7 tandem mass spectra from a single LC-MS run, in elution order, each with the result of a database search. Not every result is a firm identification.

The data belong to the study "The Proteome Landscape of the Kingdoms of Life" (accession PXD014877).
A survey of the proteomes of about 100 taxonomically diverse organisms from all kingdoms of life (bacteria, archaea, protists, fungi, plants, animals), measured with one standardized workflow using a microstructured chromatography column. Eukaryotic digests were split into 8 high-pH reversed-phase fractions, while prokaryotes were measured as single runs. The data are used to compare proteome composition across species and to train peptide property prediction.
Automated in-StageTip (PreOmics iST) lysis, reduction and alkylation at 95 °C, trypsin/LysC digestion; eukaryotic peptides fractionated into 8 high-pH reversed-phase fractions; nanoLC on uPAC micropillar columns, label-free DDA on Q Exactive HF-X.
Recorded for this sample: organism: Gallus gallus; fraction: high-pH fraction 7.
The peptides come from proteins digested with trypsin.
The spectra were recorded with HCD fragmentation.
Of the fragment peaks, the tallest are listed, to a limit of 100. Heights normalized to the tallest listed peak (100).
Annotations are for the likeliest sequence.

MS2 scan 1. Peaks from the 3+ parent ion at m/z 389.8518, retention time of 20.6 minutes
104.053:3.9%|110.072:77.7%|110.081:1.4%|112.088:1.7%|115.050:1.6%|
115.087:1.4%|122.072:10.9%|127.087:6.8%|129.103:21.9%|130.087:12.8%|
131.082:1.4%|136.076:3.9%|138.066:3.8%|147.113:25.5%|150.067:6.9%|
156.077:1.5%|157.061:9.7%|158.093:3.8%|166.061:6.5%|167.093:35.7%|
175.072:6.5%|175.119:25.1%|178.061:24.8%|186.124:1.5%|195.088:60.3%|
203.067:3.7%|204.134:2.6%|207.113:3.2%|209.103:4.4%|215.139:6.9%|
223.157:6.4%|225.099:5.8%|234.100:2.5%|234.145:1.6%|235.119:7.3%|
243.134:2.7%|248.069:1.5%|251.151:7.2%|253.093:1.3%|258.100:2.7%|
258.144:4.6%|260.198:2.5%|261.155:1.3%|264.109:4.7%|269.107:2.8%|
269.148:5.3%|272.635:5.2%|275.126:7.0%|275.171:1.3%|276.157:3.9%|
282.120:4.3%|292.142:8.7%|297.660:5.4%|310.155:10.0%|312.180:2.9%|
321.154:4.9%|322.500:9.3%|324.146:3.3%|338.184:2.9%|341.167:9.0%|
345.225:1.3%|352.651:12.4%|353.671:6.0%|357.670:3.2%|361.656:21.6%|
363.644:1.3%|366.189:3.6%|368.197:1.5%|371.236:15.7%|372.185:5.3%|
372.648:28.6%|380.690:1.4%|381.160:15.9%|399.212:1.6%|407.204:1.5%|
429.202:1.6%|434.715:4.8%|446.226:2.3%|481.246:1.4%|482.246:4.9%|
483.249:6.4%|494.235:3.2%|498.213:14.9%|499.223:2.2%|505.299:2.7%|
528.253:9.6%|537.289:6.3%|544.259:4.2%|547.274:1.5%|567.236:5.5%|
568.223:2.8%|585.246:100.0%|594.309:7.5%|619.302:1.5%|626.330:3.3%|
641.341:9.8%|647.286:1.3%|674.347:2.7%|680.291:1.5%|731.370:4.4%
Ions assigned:
175.119,y1
312.180,y2
537.289,y4
269.148,y4²⁺
731.370,y5
366.189,y5²⁺
434.715,y6²⁺
483.249,y7²⁺
322.500,y7³⁺
203.067,b2
158.093,y1-NH3
175.072,a2
110.072,imm(H)
112.088,imm(R-NH3)
Candidate: SDPHH[Carbamidomethyl]PQHR
Estimated confidence: more likely than not, 65%
Runners-up: SDPHHPQH[Carbamidomethyl]R (less likely, 5%); anything else (less likely, 30%)
Localization is not certain.

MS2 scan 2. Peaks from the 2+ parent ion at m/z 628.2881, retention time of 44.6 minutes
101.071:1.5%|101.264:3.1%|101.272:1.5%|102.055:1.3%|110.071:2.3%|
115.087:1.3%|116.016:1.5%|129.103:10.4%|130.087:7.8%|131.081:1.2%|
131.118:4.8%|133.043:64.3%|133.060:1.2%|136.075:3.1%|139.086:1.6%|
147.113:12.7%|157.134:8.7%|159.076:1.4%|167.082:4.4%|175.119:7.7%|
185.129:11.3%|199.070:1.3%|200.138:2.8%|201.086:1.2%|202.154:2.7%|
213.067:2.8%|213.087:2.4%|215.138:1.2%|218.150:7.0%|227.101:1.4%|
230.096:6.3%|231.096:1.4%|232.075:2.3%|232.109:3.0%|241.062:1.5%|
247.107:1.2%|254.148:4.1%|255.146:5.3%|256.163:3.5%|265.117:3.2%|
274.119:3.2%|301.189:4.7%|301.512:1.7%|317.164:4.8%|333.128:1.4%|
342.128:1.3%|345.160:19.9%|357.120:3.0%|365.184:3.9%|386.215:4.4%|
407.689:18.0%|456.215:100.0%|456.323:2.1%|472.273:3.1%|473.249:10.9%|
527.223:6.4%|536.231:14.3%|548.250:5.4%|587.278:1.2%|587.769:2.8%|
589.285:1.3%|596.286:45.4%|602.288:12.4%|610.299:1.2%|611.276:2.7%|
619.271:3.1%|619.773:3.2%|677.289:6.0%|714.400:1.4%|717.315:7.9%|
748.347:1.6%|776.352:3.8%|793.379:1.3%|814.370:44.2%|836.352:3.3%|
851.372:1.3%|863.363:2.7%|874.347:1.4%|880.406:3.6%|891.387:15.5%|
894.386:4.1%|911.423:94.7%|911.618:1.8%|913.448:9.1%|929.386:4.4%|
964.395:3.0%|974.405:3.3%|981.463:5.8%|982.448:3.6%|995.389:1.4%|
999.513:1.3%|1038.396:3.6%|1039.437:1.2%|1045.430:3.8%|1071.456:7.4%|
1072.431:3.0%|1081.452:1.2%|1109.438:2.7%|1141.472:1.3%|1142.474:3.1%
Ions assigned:
175.119,y1
386.215,y3
473.249,y4
602.288,y5
717.315,y6
814.370,y7
407.689,y7²⁺
911.423,y8
456.215,y8²⁺
1071.456,y9
536.231,y9²⁺
185.129,b2
345.160,b3
527.223,y9-H2O²⁺
157.134,a2
317.164,a3
619.773,precursor-NH3²⁺
213.087,internal-PD
232.075,internal-AC[Carbamidomethyl]
342.128,internal-PDE
102.055,imm(E)
133.043,imm(C(cam))
Candidate: LAC[Carbamidomethyl]PPDESPNR
Estimated confidence: almost certain, 99%
Runners-up: none close

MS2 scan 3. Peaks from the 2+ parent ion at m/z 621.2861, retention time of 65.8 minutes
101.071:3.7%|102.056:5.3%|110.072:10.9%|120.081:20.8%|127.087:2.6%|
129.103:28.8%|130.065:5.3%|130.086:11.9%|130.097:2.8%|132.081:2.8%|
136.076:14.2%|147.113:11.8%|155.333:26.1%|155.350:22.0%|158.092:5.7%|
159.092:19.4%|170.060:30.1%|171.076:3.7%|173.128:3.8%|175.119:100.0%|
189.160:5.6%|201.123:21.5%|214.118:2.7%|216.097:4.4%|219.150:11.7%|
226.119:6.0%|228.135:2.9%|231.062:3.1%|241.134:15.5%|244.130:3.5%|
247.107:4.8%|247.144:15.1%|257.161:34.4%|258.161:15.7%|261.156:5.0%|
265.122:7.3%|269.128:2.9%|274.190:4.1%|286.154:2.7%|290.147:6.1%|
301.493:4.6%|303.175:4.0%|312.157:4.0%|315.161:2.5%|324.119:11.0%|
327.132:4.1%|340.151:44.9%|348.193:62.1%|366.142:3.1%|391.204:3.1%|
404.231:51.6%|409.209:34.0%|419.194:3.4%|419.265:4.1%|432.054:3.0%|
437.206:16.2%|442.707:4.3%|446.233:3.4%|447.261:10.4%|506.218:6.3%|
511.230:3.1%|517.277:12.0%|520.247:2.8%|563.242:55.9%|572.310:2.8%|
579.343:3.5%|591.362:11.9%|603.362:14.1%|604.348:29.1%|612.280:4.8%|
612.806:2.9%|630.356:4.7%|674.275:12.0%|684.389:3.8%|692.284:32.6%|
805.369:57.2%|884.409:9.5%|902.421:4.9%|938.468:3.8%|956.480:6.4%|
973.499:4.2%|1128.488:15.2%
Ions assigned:
175.119,y1
290.147,y2
419.194,y3
506.218,y4
563.242,y5
692.284,y6
805.369,y7
902.421,y8
1128.488,y10
340.151,b3
437.206,b4
158.092,y1-NH3
674.275,y6-H2O
884.409,y8-H2O
442.707,y8-H2O²⁺
312.157,a3
409.209,a4
612.280,precursor-H2O²⁺
324.119,internal-D[Dehydrated]EP
102.056,imm(E)
Candidate: ID[Dehydrated]EPLEGSEDR
Estimated confidence: more likely than not, 70%
Runners-up: IDE[Dehydrated]PLEGSEDR (less likely, 20%)
Localization is not certain.

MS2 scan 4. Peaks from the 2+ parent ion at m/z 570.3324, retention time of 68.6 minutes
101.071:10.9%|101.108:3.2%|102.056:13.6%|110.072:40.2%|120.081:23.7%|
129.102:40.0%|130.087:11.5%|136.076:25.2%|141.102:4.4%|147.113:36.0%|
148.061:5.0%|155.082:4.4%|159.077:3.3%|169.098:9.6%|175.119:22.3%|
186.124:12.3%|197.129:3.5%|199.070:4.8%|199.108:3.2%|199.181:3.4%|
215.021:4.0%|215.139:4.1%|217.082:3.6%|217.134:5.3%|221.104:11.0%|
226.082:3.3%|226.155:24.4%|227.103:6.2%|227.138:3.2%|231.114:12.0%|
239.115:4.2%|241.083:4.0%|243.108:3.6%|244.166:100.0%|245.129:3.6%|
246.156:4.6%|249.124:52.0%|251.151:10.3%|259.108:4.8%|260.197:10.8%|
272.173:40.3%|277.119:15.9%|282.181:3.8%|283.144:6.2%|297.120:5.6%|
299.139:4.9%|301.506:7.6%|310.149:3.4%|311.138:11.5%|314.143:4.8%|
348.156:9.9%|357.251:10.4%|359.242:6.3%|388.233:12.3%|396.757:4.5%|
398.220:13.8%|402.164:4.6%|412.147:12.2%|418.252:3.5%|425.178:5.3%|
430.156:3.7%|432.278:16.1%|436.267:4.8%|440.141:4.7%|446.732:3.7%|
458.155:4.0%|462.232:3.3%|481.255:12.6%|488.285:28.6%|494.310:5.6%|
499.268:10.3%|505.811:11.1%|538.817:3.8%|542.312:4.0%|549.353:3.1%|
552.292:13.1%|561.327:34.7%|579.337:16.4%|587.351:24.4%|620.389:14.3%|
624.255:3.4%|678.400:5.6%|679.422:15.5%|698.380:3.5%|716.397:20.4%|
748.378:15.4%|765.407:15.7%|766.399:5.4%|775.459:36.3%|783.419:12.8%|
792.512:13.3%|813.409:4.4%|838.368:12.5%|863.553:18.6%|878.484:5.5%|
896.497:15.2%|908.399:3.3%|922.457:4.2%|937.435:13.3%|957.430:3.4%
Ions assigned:
147.113,y1
244.166,y2
357.251,y3
494.310,y4
679.422,y5
792.512,y6
396.757,y6²⁺
863.553,y7
432.278,y7²⁺
505.811,y8²⁺
277.119,b2
348.156,b3
783.419,b6
896.497,b7
129.102,y1-H2O
130.087,y1-NH3
226.155,y2-H2O
227.138,y2-NH3
259.108,b2-H2O
765.407,b6-H2O
766.399,b6-NH3
878.484,b7-H2O
102.056,a1
249.124,a2
561.327,precursor-H2O²⁺
251.151,internal-HL
436.267,internal-LK[Carbamidomethyl]H
549.353,internal-LK[Carbamidomethyl]HL
101.108,imm(K)
110.072,imm(H)
120.081,imm(F)
Candidate: EFALK[Carbamidomethyl]HLPK
Estimated confidence: more likely than not, 75%
Runners-up: anything else (less likely, 25%)

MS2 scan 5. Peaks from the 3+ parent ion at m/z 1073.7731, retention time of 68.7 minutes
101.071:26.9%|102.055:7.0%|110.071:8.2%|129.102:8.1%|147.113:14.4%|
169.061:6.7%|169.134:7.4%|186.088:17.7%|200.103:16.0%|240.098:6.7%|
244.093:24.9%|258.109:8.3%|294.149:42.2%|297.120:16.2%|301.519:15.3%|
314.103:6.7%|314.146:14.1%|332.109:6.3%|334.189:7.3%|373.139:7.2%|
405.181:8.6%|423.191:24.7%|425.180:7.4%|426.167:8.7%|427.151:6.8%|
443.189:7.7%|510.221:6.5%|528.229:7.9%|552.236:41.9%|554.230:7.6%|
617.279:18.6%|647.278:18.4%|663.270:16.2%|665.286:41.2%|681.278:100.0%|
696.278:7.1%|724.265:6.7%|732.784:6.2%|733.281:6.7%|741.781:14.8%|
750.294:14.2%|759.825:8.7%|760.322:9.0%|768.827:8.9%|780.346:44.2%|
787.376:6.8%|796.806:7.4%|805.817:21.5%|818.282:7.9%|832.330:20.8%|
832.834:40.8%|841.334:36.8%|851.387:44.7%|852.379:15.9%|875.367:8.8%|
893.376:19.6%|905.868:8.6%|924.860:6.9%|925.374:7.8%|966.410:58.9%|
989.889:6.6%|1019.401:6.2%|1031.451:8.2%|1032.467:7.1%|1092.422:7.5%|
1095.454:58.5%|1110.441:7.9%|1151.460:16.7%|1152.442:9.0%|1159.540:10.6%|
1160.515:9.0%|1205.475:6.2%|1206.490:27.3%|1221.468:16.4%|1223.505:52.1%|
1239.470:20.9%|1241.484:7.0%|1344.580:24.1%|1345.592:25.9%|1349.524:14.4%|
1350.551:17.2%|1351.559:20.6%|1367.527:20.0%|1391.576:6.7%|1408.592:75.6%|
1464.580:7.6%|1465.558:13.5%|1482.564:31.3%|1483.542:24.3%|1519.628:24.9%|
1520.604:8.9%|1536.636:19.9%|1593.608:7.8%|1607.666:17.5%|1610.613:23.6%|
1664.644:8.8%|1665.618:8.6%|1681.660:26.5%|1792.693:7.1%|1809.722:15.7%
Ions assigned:
147.113,y1
294.149,y2
423.191,y3
552.236,y4
681.278,y5
780.346,y6
851.387,y7
966.410,y8
1095.454,y9
1223.505,y10
1351.559,y11
1408.592,y12
1536.636,y13
768.827,y13²⁺
1607.666,y14
332.109,b3
528.229,b5
665.286,b6
893.376,b8
1110.441,b10
1239.470,b11
1367.527,b12
1482.564,b13
741.781,b13²⁺
1610.613,b14
805.817,b14²⁺
1681.660,b15
841.334,b15²⁺
1809.722,b16
129.102,y1-H2O
405.181,y3-H2O
617.279,y5-CH4SO
663.270,y5-H2O
1031.451,y9-CH4SO
1206.490,y10-NH3
1391.576,y12-NH3
696.278,y12-NH3²⁺
1519.628,y13-NH3
759.825,y13-H2O²⁺
760.322,y13-NH3²⁺
314.103,b3-H2O
510.221,b5-H2O
647.278,b6-H2O
875.367,b8-H2O
1092.422,b10-H2O
1221.468,b11-H2O
1349.524,b12-H2O
1465.558,b13-NH3
732.784,b13-H2O²⁺
733.281,b13-NH3²⁺
1593.608,b14-NH3
796.806,b14-H2O²⁺
1664.644,b15-NH3
832.330,b15-H2O²⁺
832.834,b15-NH3²⁺
1792.693,b16-NH3
924.860,b17-H2O²⁺
925.374,b17-NH3²⁺
102.055,a1
186.088,internal-QG
200.103,internal-QA
240.098,internal-EQ-H2O
244.093,internal-QD
258.109,internal-EQ
314.146,internal-QGQ
334.189,internal-PVH
373.139,internal-EQD
443.189,internal-QDQA
101.071,imm(Q)
110.071,imm(H)
Candidate: ESDPVHPMGC[Carbamidomethyl]EQDQAQGQQEDAVEEEM[Oxidation]K with an M+2 precursor
Estimated confidence: almost certain, 99%
Runners-up: none close

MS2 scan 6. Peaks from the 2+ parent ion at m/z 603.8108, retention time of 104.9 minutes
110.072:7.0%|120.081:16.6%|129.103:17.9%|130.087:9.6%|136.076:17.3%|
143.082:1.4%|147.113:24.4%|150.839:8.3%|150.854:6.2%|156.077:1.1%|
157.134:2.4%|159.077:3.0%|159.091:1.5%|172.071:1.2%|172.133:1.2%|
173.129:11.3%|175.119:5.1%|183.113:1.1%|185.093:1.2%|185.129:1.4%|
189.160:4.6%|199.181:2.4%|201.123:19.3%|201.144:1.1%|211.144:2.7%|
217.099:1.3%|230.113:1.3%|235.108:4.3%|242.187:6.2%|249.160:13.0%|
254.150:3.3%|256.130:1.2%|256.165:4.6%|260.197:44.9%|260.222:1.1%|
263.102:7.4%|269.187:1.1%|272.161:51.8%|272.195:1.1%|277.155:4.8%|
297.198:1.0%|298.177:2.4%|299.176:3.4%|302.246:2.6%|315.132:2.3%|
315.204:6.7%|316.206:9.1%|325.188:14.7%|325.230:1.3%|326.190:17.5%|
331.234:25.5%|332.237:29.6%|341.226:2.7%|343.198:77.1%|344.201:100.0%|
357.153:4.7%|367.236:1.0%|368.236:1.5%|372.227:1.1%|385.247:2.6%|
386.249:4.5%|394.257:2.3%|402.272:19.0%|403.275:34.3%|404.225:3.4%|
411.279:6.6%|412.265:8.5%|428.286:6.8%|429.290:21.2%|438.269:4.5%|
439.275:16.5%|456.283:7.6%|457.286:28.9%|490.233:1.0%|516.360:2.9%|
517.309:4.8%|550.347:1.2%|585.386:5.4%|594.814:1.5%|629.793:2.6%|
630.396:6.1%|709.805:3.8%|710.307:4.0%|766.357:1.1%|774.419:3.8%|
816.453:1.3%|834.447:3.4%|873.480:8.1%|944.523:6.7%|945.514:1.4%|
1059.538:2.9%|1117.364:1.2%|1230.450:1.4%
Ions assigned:
175.119,y1
404.225,y3
517.309,y4
630.396,y5
816.453,y6
873.480,y7
944.523,y8
1059.538,y9
263.102,b2
235.108,a2
120.081,imm(F)
Candidate: FDAGE[Carbamidomethyl]LITQR
Estimated confidence: about even, 40%
Runners-up: anything else (about even, 60%)

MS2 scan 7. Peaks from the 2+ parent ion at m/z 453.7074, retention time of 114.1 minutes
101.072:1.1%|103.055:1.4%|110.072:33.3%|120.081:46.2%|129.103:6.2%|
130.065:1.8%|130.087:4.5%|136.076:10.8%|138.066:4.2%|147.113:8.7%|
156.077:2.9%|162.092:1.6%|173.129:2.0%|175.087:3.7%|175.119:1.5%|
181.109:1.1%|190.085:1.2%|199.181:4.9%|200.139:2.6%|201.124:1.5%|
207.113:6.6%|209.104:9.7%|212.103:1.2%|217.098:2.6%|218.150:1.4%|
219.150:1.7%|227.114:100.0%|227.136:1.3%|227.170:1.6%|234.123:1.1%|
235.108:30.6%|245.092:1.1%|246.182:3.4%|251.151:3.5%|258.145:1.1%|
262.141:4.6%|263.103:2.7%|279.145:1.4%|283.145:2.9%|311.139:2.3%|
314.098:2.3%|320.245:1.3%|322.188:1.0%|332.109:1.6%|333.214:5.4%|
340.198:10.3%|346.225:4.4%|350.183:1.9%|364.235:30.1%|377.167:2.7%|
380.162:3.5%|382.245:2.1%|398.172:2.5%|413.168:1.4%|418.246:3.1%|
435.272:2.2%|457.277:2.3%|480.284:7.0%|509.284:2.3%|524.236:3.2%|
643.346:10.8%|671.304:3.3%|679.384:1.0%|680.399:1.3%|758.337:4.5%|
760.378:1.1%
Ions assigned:
147.113,y1
262.141,y2
377.167,y3
524.236,y4
671.304,y5
758.337,y6
235.108,b2
129.103,y1-H2O
130.087,y1-NH3
217.098,b2-H2O
207.113,a2
120.081,imm(F)
Candidate: FSFFDDK with an M+1 precursor
Estimated confidence: almost certain, 99%
Runners-up: none close